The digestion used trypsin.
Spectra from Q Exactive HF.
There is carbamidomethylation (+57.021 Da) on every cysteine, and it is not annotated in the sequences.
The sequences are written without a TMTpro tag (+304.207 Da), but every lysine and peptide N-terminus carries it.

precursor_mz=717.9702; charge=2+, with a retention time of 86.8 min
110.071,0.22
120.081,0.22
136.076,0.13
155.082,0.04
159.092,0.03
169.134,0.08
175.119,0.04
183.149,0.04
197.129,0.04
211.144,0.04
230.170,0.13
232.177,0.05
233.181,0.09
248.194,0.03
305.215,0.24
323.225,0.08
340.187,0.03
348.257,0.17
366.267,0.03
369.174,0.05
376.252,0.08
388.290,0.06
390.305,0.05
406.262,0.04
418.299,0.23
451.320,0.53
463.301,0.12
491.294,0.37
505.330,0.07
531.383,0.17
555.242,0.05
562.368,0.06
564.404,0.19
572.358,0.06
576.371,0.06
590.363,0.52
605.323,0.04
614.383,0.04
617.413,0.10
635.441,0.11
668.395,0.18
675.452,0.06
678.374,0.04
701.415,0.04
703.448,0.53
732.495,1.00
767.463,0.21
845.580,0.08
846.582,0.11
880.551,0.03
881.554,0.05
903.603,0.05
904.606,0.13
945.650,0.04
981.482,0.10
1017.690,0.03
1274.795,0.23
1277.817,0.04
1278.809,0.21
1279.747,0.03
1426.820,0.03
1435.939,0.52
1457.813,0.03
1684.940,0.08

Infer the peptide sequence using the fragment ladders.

The precursor's neutral mass is 1433.926 Da, given m/z 717.9702 and charge 2+.

y series | from C-terminus | start H2O + H+ (19.018):
y1 451.320: +432.302 = K(+304.21)
y2 564.404: +113.084 = L/I
y3 635.441: +71.037 = A
y4 732.495: +97.054 = P
y5 845.580: +113.085 = L/I
The gap from the last y ion to the whole peptide (MH+) is 589.35, which corresponds to maybe E + R, or V + W, after taking off the terminal +304.21; order not shown

Reading the b ions from the N-terminus, with a proton (1.007) as the start:
b1 491.294: +490.287 = W with the terminal +304.21
b2 590.363: +99.069 = V
b3 703.448: +113.085 = L/I

Peptide: WVIPALK | calculated mass: 1433.926 Da. Telling L from I takes more than these masses.

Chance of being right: 99%
Annotated peaks:
  159.092 imm. W
  183.149 internal IP-CO
  211.144 internal IP
  305.215 tag ion
  451.320 y1
  463.301 a1
  491.294 b1
  562.368 a2
  564.404 y2
  572.358 b2-H2O
  590.363 b2
  635.441 y3
  675.452 a3
  703.448 b3
  732.495 y4
  845.580 y5